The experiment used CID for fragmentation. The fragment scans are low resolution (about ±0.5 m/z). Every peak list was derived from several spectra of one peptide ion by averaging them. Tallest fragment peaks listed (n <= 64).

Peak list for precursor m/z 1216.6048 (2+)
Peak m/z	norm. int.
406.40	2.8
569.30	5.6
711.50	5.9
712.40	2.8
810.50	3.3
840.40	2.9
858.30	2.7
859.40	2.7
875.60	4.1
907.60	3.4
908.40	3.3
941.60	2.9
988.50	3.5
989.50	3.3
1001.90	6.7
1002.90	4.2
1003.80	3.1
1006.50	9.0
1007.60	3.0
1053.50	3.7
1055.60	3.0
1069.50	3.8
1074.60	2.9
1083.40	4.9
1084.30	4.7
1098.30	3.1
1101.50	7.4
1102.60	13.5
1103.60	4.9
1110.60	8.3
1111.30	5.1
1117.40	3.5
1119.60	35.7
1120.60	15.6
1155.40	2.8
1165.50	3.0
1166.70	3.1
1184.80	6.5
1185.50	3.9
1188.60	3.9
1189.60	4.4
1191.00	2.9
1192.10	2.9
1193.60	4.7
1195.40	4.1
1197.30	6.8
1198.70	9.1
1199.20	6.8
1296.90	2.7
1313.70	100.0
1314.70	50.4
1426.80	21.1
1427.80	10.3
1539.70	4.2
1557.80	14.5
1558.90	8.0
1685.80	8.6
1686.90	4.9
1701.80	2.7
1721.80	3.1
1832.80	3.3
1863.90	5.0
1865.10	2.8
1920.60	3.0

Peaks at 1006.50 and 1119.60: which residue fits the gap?
With a residue mass of 113.08, leucine or isoleucine (L/I) matches the gap of 113.10.

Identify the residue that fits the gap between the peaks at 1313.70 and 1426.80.
Difference 113.10, in line with leucine or isoleucine (L/I) (residue mass 113.08).

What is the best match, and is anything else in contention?
LVNVSSM[+15.9949]GAMIPFQMVAAYASTK (confidence 99%)

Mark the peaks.
y4 at 406.40, y5 at 569.30, y7 at 711.50, y8 at 810.50, y9 at 941.60, y10 at 1069.50, y12 at 1313.70, y13 at 1426.80, y14 at 1557.80, y16 at 1685.80, y20²⁺ at 1053.50, y21²⁺ at 1110.60, b9 at 875.60, b10 at 1006.50, b11 at 1119.60, b16 at 1721.80, b18 at 1863.90, y14-H2O at 1539.70, b9-NH3 at 858.30, b10-H2O at 988.50, b11-NH3 at 1102.60, a12 at 1188.60, b12-H2O or y11-H2O at 1198.70, y7+i at 712.40, b10+i at 1007.60, b11-NH3+i at 1103.60, b11+i at 1120.60, y12+i at 1314.70, y13+i at 1427.80, y14+i at 1558.90, y16+i at 1686.90, b18+i at 1865.10